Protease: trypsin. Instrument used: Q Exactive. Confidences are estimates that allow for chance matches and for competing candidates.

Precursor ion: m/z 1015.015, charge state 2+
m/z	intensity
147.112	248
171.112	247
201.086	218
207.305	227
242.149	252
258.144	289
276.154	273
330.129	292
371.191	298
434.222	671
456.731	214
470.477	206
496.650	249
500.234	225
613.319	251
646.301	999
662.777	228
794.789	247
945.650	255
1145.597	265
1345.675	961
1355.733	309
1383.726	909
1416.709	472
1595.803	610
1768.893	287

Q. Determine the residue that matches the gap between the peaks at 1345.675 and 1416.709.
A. It works out to 71.034, which fits alanine (A) (residue mass 71.037).

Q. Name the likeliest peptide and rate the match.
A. AVAEELAPERGFLPDASEK
Confidence: 0.99
Also possible: -

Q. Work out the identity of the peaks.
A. {"y_1": 147.112, "b_2": 171.112, "internal-AE": 201.086, "b_3": 242.149, "y_2-H2O": 258.144, "y_2": 276.154, "internal-AEE": 330.129, "b_4": 371.191, "y_4": 434.222, "b_5": 500.234, "b_6": 613.319, "y_6": 646.301, "y_12": 1345.675, "a_13": 1355.733, "b_13": 1383.726, "y_13": 1416.709, "b_15": 1595.803}

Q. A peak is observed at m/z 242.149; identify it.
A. For m/z 242.149, the assignment is b_3: the first 3 residues (AVA), charge 1+.

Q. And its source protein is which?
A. Betaine homocysteine methyltransferase 6 (BHMT6, A0A0A6YZ07), residues 302 to 320 (other genes whose proteins hold it: 1).

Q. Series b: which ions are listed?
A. b2, b3, b4, b5, b6, b13 and b15.

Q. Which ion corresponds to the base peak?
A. m/z 646.301 represents y_6, namely the last 6 residues (PDASEK), charge 1+.